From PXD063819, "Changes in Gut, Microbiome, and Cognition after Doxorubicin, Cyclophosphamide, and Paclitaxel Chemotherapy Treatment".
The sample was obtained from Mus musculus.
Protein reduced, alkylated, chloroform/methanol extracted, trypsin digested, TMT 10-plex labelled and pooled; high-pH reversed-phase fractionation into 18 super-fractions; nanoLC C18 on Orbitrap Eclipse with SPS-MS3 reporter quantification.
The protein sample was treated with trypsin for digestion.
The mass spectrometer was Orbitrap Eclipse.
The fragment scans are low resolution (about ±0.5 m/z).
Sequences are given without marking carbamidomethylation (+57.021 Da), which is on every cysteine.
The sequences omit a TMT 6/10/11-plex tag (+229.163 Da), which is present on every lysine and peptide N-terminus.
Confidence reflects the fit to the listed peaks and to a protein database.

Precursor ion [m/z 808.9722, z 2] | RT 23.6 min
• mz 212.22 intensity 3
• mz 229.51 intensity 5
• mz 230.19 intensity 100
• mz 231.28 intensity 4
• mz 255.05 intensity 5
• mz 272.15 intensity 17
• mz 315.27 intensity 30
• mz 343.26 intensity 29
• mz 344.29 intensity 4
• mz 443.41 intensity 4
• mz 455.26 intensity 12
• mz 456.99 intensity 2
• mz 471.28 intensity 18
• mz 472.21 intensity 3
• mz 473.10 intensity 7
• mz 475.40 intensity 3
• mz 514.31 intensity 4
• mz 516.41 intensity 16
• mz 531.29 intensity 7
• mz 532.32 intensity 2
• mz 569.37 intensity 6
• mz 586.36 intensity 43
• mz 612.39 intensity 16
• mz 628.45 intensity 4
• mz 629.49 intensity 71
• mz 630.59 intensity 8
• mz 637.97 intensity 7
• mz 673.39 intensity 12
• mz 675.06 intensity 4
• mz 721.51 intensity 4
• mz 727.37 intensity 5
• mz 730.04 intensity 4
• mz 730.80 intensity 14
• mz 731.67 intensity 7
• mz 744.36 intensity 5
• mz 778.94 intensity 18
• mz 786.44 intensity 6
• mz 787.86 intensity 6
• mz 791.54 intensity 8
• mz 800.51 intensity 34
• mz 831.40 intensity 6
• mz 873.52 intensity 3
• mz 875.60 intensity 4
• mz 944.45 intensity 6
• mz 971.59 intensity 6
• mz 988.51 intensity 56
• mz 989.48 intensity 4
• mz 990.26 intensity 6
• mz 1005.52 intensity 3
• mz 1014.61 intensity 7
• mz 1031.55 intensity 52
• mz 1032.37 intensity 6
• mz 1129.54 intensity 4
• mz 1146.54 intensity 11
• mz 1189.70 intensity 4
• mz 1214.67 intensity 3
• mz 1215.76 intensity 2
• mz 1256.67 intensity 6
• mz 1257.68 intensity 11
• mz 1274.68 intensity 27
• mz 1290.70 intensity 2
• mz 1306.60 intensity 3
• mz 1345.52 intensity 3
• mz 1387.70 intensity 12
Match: IQDSLSDKPR
Posterior probability: 0.99
Other contenders: none
Modifications: only the fixed ones
Elemental formula: C64[13C]8H123N17[15N]2O22
Matched intensity: 62%
Source protein: Serum paraoxonase/lactonase 3 (Pon3, Q62087)
Location: 306-315
Observed mass: 1615.930 Da
What each peak is: 255.05: y2-17, 272.15: y2, 315.27: a1, 343.26: b1, 443.41: a2, 471.28: b2, 472.21: b2 M+1, 516.41: y7^2, 569.37: b3-17, 586.36: b3, 612.39: y3-17, 629.49: y3, 630.59: y3 M+1, 637.97: y9^2, 673.39: b4, 727.37: y4-17, 744.36: y4, 786.44: b5, 831.40: y5, 873.52: b6, 971.59: b7-17, 988.51: b7, 989.48: b7 M+1, 1014.61: y7-17, 1031.55: y7, 1032.37: y7 M+1, 1129.54: y8-17, 1146.54: y8, 1256.67: y9-18, 1257.68: y9-17, 1274.68: y9